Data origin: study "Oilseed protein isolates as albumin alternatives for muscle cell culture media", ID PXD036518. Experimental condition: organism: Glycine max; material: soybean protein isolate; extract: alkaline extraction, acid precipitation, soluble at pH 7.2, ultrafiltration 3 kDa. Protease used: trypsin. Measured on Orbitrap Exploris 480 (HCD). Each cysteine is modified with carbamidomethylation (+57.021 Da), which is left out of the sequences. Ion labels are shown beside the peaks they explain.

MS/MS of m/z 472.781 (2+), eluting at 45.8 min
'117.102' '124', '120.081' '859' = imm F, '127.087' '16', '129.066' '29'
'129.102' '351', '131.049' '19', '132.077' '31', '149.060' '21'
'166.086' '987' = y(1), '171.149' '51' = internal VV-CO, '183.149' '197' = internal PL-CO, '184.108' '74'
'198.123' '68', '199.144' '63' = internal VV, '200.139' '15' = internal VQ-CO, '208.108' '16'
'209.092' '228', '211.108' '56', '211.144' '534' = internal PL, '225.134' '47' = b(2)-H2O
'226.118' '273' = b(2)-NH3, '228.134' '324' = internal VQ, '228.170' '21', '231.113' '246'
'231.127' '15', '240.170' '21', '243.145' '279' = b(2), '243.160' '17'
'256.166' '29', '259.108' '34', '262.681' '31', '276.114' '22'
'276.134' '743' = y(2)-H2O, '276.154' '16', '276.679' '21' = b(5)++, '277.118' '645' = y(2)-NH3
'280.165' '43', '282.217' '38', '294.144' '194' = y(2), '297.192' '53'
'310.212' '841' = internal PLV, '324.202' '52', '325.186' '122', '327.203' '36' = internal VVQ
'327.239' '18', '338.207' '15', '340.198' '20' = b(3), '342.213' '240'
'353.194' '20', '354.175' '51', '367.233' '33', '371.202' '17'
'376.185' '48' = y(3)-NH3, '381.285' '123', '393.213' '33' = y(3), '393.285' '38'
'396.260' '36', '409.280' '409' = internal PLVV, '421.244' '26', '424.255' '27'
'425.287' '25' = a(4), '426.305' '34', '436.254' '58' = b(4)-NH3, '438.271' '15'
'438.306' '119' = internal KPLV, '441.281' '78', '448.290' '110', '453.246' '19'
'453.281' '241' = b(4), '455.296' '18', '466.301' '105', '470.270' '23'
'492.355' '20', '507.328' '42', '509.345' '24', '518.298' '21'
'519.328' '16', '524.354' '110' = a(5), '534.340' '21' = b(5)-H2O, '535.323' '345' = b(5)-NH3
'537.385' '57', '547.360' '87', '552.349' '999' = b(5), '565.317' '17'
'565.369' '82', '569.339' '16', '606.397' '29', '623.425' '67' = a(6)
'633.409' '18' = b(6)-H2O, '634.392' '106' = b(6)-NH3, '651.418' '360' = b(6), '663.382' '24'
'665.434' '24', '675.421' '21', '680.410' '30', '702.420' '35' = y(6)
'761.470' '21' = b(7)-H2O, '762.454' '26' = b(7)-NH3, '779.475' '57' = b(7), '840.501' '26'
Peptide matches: {"NKPLVVQF": 0.99}
PTMs: none; Calculated monoisotopic mass: 943.5491 Da; Explained intensity: 73%; Backbone bonds with an ion: 6 of 7; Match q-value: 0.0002; Observed mass: 943.547 Da; Cleavage: one end was not made by the enzyme; Order not fixed by the main ion series: N1-K2